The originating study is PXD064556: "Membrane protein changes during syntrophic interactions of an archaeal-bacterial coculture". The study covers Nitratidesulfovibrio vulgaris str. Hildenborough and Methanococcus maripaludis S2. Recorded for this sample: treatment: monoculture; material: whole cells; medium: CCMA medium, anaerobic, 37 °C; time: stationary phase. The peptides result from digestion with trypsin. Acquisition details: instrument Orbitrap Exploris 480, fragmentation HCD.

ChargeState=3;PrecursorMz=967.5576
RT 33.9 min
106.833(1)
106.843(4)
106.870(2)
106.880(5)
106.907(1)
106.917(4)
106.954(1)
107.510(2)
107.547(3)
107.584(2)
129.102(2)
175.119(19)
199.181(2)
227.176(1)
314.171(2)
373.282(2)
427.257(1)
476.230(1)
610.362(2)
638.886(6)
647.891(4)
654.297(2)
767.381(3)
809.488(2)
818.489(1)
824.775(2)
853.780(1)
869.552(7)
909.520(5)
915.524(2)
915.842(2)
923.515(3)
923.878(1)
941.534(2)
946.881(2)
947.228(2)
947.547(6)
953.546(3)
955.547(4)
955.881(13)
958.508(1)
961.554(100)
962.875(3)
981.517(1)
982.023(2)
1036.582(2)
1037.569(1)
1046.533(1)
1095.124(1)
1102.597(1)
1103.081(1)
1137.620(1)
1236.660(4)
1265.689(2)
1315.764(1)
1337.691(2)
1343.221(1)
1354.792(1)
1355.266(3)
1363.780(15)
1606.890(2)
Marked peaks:
y1 175.119
internal-II-CO 199.181
internal-II 227.176
b3 314.171
b4 427.257
y11-H2O^2 638.886
y11^2 647.891
y14-H2O^2 809.488
y14^2 818.489
y16-H2O^2 915.524
prec-H2O^3 961.554
b10-NH3 1036.582
b12 1265.689
b25-NH3^2 1355.266
b25^2 1363.780
b15 1606.890
Best match: DVVIIAATNRPDILDQALLRPGRLDR (0.60)
Neutral mass: 2899.651 Da